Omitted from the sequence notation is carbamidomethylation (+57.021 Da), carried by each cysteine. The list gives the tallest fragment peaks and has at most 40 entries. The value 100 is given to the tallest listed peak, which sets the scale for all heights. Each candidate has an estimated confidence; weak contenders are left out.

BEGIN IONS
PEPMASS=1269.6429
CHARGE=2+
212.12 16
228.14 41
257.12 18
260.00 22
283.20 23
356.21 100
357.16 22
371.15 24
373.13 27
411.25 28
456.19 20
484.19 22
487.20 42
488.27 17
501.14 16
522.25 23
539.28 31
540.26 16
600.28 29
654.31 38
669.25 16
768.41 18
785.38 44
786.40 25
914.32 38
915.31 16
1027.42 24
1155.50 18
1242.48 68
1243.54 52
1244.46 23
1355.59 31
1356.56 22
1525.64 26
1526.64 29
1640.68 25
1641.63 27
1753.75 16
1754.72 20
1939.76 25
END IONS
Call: VQQMIGQIDGLISQLEMDQQAGK(+8.01)
ID confidence: secure, 99%
Theoretical neutral mass: 2537.2709 Da; Bonds covered: 16 of 22; Precursor neutral mass: 2537.271 Da; Stretches of unproven order: V1-Q2, G6-I8, G10-L11, E16-M17, G22-K23
Fragment ions:
y2: 212.12
y3: 283.20
y4: 411.25
y5: 539.28
y6: 654.31
y8: 914.32
y9: 1027.42
y10: 1155.50
y11: 1242.48
y12: 1355.59
y14: 1525.64
y15: 1640.68
b2: 228.14
b3: 356.21
b4: 487.20
b5: 600.28
y5-NH3: 522.25
b7-NH3 or y7-NH3: 768.41
y7 or b7: 785.38
y16 or b16: 1753.75
b3 M+1: 357.16
b4 M+1: 488.27
y8 M+1: 915.31
y11 M+1: 1243.54
y12 M+1: 1356.56
y14 M+1: 1526.64
y15 M+1: 1641.63

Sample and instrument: Species sampled: Homo sapiens. The peptides were measured on Orbitrap Fusion. Fragments were measured at unit resolution, so match them within 0.5 m/z.